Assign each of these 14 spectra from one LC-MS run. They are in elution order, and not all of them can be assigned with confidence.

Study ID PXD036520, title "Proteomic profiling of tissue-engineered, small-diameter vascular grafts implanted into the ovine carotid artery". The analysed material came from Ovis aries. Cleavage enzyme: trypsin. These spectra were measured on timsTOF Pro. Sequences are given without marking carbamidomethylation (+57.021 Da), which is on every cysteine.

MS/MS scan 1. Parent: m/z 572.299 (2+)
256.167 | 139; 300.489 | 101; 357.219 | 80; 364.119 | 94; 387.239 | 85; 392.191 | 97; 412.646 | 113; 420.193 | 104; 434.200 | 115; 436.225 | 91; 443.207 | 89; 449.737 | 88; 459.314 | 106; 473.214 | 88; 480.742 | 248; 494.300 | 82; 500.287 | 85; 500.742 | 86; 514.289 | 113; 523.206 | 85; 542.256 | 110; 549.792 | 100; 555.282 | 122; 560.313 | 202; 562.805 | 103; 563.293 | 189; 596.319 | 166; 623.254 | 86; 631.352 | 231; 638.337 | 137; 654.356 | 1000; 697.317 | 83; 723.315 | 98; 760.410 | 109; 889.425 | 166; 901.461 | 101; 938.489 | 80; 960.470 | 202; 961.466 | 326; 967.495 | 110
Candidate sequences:
1. WSSKPGNPAAK with an M+1 precursor - 0.45
Assignments: [(500.287, "y5"), (654.356, "y7"), (938.489, "y10-H2O"), (562.805, "precursor-H2O++"), (563.293, "precursor-NH3++")]

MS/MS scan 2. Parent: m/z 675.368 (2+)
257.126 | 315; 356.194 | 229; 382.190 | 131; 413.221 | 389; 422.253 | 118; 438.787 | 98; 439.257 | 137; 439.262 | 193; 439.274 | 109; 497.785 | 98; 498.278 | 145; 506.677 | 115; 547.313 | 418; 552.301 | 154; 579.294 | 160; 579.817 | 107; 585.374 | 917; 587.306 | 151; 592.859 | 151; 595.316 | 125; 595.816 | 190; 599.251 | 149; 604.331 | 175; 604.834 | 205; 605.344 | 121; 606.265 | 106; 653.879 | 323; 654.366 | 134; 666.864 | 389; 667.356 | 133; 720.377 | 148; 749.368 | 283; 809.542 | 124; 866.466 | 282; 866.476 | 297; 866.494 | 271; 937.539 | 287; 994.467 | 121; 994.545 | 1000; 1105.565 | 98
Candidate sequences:
1. [Carbamyl]-VNVGAGSHPNKVK - 0.90
Chemical formula: C57H96N20O18
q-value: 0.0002
Residues the ladder does not order: G6-H8, P9-K13
Assignments: [(585.374, "y5"), (866.476, "y8"), (937.539, "y9"), (994.545, "y10"), (497.785, "y10++"), (547.313, "y11++"), (604.331, "y12++"), (257.126, "b2"), (356.194, "b3"), (413.221, "b4"), (595.316, "y12-H2O++"), (595.816, "y12-NH3++"), (666.864, "precursor-NH3++"), (604.834, "y12++ 13C")]

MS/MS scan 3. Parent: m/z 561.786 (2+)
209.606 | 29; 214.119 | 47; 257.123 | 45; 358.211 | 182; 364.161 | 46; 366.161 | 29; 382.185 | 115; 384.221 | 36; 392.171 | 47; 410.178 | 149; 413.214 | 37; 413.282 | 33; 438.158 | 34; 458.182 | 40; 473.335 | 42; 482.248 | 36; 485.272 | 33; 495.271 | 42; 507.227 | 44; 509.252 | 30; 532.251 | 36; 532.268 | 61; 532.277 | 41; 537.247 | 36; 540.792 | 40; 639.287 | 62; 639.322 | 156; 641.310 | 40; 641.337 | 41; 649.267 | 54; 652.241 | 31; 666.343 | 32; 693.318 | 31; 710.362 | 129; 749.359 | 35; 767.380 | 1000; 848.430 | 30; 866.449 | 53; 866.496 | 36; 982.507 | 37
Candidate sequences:
1. [Carbamyl]-VNVGAGSHPNK - 0.85
Chemical formula: C46H75N17O16
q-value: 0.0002
Residues the ladder does not order: V1-N2, G6-S7, P9-K11
Assignments: [(358.211, "y3"), (495.271, "y4"), (639.322, "y6"), (710.362, "y7"), (767.380, "y8"), (866.449, "y9"), (257.123, "b2"), (413.214, "b4"), (749.359, "y8-H2O"), (848.430, "y9-H2O"), (214.119, "internal NV")]

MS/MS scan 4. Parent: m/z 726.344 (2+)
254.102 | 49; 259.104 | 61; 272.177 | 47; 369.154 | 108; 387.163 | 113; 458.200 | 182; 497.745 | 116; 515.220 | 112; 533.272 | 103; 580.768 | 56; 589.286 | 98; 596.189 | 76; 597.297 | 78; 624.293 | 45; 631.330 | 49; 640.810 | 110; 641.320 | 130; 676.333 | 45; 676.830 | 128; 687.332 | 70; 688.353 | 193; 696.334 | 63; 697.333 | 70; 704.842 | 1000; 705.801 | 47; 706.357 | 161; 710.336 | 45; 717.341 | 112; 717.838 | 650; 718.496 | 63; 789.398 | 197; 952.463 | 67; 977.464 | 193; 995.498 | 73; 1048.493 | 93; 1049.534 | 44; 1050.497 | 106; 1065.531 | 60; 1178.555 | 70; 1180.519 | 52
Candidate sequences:
1. [Carbamyl]-GASQAGMTGYGRPR - 0.90
Chemical formula: C58H94N22O20S
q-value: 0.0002
Residues the ladder does not order: M7-R12, P13-R14
Assignments: [(272.177, "y2"), (497.745, "y9++"), (1065.531, "y10"), (533.272, "y10++"), (597.297, "y11++"), (640.810, "y12++"), (676.333, "y13++"), (259.104, "b3"), (387.163, "b4"), (458.200, "b5"), (515.220, "b6"), (1180.519, "b12"), (631.330, "y5-NH3"), (688.353, "y6-NH3"), (789.398, "y7-NH3"), (977.464, "y9-NH3"), (1048.493, "y10-NH3"), (369.154, "b4-H2O"), (717.341, "precursor-H2O++"), (717.838, "precursor-NH3++")]

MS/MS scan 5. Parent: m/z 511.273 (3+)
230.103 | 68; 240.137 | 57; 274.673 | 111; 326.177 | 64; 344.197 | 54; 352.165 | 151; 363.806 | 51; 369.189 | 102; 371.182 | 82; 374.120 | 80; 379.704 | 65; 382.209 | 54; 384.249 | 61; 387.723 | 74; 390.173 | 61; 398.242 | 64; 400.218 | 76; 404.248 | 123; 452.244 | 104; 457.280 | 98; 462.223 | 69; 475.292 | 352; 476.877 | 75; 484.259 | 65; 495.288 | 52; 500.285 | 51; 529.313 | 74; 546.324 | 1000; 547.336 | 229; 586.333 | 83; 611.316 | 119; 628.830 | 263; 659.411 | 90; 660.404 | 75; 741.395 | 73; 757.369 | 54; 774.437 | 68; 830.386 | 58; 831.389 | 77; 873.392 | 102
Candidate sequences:
1. [Carbamyl]-SKQLEEDIAAKEK - 0.75
Assignments: [(404.248, "y3"), (475.292, "y4"), (546.324, "y5"), (659.411, "y6"), (774.437, "y7"), (387.723, "y7++"), (452.244, "y8++"), (500.285, "b4"), (873.392, "b7"), (628.830, "b11++"), (457.280, "y4-H2O"), (369.189, "b3-H2O"), (611.316, "b5-H2O"), (374.120, "internal EED"), (400.218, "internal AAKE")]

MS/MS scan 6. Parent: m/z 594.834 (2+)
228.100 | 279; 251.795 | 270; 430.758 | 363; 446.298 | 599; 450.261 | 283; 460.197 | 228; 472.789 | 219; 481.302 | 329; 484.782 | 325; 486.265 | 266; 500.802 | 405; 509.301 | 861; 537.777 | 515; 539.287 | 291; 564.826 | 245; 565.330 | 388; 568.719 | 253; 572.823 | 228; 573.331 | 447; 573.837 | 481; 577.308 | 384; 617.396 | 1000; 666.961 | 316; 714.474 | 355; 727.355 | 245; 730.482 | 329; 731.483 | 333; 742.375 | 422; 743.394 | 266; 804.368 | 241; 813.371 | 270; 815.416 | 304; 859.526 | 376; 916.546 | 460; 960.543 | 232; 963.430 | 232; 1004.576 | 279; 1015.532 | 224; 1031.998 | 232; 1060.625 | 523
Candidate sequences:
1. GAGSGELK[Carbamyl]VTVK - 0.40
Assignments: [(446.298, "y4"), (617.396, "y5"), (730.482, "y6"), (859.526, "y7"), (916.546, "y8"), (450.261, "y8-NH3++")]

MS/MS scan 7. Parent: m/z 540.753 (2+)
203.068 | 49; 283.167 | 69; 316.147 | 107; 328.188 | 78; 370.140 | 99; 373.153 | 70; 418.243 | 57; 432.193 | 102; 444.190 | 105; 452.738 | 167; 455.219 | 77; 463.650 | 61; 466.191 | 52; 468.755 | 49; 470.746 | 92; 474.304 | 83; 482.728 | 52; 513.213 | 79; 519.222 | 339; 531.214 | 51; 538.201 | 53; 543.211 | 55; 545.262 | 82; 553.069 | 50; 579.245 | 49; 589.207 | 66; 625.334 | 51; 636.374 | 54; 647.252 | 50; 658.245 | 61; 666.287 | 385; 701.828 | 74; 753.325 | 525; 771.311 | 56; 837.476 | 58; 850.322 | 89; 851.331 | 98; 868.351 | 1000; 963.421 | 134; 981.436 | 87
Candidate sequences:
1. VLDSFSN[Ammonia-loss]GMK - 0.70
Assignments: [(432.193, "y4"), (519.222, "y5"), (666.287, "y6"), (753.325, "y7"), (868.351, "y8"), (981.436, "y9"), (328.188, "b3"), (851.331, "y8-NH3"), (963.421, "y9-H2O"), (203.068, "internal DS")]

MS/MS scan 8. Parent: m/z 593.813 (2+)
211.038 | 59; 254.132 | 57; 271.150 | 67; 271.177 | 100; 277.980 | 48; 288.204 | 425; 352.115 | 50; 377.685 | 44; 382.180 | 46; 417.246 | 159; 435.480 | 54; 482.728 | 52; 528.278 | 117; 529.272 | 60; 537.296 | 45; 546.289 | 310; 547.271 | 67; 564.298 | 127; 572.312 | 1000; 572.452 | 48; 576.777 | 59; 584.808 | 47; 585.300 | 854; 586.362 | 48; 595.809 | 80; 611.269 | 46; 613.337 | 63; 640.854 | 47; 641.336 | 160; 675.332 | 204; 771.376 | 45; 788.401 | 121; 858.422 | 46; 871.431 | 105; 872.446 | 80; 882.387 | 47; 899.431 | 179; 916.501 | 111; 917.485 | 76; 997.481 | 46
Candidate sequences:
1. [Carbamyl]-ARQLEEELR - 0.85
Chemical formula: C48H83N17O18
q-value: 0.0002
Residues the ladder does not order: A1-R2, Q3-L4, L8-R9
Assignments: [(288.204, "y2"), (417.246, "y3"), (546.289, "y4"), (675.332, "y5"), (271.150, "b2"), (641.336, "b5"), (899.431, "b7"), (271.177, "y2-NH3"), (528.278, "y4-H2O"), (382.180, "b3-NH3"), (882.387, "b7-NH3"), (871.431, "a7"), (584.808, "precursor-H2O++"), (585.300, "precursor-NH3++")]

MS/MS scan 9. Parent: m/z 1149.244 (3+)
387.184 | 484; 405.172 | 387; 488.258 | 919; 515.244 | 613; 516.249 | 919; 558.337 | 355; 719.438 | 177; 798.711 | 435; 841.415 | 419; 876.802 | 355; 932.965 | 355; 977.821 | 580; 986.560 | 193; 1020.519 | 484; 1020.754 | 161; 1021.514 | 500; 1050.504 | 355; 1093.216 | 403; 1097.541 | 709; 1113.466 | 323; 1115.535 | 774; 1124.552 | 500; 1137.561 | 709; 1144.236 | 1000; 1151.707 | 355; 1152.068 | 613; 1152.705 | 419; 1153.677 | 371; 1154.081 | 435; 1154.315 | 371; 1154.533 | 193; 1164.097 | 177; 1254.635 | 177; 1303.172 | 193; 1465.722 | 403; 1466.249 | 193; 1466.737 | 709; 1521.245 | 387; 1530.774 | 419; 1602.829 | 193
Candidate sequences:
1. LGTDQPLDQATISLQMGTNKGASQAGMTAPGTKR with an M+1 precursor - 0.50
Assignments: [(558.337, "y5"), (1303.172, "y26++"), (1465.722, "y29++"), (387.184, "b4"), (515.244, "b5"), (1521.245, "b31++"), (1021.514, "b10-H2O"), (516.249, "b5 13C")]

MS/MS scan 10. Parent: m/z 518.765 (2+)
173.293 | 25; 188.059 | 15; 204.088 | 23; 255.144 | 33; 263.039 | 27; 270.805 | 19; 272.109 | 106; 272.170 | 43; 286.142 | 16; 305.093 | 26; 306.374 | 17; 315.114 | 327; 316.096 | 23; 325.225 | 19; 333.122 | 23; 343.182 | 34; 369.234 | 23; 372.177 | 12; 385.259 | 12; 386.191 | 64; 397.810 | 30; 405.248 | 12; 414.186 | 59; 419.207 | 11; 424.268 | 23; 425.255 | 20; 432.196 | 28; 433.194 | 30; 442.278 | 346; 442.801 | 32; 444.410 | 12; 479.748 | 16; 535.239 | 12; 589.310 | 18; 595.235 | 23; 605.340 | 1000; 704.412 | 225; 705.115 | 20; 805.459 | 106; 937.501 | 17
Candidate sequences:
1. [Carbamyl]-GMTVYGLPR - 0.85
Chemical formula: C45H73N13O13S
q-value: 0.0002
Residues the ladder does not order: G1-M2, P8-R9
Assignments: [(272.170, "y2"), (385.259, "y3"), (442.278, "y4"), (605.340, "y5"), (704.412, "y6"), (805.459, "y7"), (333.122, "b3"), (432.196, "b4"), (255.144, "y2-NH3"), (424.268, "y4-H2O"), (425.255, "y4-NH3"), (315.114, "b3-H2O"), (414.186, "b4-H2O")]

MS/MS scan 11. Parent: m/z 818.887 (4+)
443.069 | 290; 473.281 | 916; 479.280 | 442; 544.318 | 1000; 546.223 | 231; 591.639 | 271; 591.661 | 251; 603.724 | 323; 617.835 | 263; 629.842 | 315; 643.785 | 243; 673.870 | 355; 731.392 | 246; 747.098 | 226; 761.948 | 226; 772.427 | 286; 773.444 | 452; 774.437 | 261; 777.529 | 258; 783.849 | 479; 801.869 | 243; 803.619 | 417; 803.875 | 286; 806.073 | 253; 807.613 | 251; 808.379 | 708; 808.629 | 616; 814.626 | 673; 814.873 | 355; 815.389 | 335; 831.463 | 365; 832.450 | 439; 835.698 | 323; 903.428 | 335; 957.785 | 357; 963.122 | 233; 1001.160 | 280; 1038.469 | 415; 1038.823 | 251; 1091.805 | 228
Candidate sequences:
1. AAEDYGVTKTDM[Oxidation]FQTVDLFEGKDLAAVQR, carrying a calcium ion in place of two protons (+37.947 Da) at an undetermined site - 0.40
Assignments: [(473.281, "y4"), (544.318, "y5"), (772.427, "y7"), (479.280, "y9++"), (673.870, "y12++"), (731.392, "y13++"), (814.626, "precursor-NH3++++"), (814.873, "precursor-NH3++++ 13C")]

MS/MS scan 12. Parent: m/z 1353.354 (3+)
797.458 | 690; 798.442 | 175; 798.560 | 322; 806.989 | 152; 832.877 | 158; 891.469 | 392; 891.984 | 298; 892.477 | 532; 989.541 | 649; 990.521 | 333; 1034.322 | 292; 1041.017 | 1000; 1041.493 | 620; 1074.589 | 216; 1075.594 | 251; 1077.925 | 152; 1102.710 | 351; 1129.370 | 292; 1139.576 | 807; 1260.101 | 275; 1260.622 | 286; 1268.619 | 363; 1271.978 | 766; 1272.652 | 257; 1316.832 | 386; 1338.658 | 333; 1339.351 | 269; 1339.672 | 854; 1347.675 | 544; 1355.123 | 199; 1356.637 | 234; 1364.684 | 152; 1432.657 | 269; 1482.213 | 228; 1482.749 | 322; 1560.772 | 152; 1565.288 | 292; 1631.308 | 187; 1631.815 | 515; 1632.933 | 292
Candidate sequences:
1. FVPREEGPYEVEVTYDGIPVPGSPFSLEAVPPTKPSK[Carbamyl] - 0.30
2. FVPREEGPYEVEVTYDGIPVPGSPFSLEAVPPTK[Carbamyl]PSK - 0.05
Assignments (first sequence): [(797.458, "y7"), (891.469, "y17++"), (989.541, "y19++"), (1074.589, "y21++"), (1432.657, "b12"), (1041.017, "b18++"), (1631.308, "b30++"), (1565.288, "y29-NH3++"), (1347.675, "precursor-NH3+++"), (1631.815, "b30++ 13C")]

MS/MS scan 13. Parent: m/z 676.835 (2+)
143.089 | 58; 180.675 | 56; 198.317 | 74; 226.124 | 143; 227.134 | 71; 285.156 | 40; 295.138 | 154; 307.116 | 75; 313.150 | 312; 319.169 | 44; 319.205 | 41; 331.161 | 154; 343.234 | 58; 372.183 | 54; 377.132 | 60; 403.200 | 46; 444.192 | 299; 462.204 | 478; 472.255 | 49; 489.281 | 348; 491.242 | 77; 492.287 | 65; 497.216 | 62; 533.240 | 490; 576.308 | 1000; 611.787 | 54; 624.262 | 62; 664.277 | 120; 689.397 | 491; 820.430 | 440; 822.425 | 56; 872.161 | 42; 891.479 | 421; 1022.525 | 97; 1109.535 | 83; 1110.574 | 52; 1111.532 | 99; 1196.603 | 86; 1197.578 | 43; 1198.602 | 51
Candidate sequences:
1. [Carbamyl]-LSSMAMISGLSGR - 0.90
Chemical formula: C54H97N17O19S2
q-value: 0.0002
Residues the ladder does not order: L1-S2, G9-L10, S11-R13
Assignments: [(319.169, "y3"), (489.281, "y5"), (576.308, "y6"), (689.397, "y7"), (820.430, "y8"), (891.479, "y9"), (1022.525, "y10"), (1109.535, "y11"), (331.161, "b3"), (462.204, "b4"), (533.240, "b5"), (664.277, "b6"), (472.255, "y5-NH3"), (313.150, "b3-H2O"), (444.192, "b4-H2O"), (403.200, "internal AMIS")]

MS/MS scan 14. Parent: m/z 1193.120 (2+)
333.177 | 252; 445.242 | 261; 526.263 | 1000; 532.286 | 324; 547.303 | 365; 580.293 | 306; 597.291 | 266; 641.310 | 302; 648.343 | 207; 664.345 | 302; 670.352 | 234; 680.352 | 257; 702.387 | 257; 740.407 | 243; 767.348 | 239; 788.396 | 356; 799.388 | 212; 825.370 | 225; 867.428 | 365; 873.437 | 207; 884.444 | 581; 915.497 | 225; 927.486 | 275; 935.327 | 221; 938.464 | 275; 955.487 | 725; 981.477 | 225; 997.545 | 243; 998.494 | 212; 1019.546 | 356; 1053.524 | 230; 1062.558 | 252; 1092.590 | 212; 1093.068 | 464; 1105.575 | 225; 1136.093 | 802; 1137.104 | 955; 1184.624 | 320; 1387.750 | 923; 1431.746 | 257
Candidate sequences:
1. [Carbamyl]-ASGPGLNTTGVPASLPVEFTIDAK - 0.40
Assignments: [(333.177, "y3"), (547.303, "y5"), (1019.546, "y9"), (1387.750, "y13"), (1092.590, "y22++"), (1136.093, "y23++"), (526.263, "b6"), (998.494, "b11"), (825.370, "b9-NH3"), (981.477, "b11-NH3"), (1184.624, "precursor-NH3++")]